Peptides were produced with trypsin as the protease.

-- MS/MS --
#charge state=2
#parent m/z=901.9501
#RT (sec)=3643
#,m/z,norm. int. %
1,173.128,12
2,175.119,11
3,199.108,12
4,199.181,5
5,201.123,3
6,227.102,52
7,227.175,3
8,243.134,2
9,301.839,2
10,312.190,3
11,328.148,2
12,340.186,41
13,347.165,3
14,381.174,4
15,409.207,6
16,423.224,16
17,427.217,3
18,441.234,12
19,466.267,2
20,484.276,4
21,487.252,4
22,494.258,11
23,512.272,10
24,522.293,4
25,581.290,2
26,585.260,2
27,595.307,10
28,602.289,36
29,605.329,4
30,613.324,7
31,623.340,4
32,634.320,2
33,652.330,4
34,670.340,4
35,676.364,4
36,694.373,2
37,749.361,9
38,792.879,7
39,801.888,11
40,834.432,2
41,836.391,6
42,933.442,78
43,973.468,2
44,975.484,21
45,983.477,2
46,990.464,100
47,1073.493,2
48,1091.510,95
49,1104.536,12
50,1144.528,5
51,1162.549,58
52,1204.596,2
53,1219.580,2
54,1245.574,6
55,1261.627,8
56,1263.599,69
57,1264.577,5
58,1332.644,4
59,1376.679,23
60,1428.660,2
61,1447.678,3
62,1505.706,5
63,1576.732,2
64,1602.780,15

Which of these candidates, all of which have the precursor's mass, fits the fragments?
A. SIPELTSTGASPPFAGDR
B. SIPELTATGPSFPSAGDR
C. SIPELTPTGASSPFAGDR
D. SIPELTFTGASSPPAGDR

Answer: B, SIPELTATGPSFPSAGDR. b and y ions matched in the spectrum: 10 for A, 16 for B, 12 for C and 11 for D.

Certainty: 99%
Peak annotations: 173.128 a2, 175.119 y1, 199.108 internal PE-CO, 201.123 b2, 227.102 internal PE, 243.134 internal EL, 340.186 internal IPE, 347.165 y3, 409.207 b4-H2O, 427.217 b4, 441.234 internal PELT, 512.272 internal PELTA, 522.293 b5-H2O, 585.260 y6-NH3, 602.289 y6, 623.340 b6-H2O, 694.373 b7-H2O, 749.361 y7, 792.879 y16-H2O^2, 801.888 y16^2, 836.391 y8, 933.442 y9, 990.464 y10, 1073.493 y11-H2O, 1091.510 y11, 1144.528 y12-H2O, 1162.549 y12, 1245.574 y13-H2O, 1263.599 y13, 1376.679 y14, 1505.706 y15, 1602.780 y16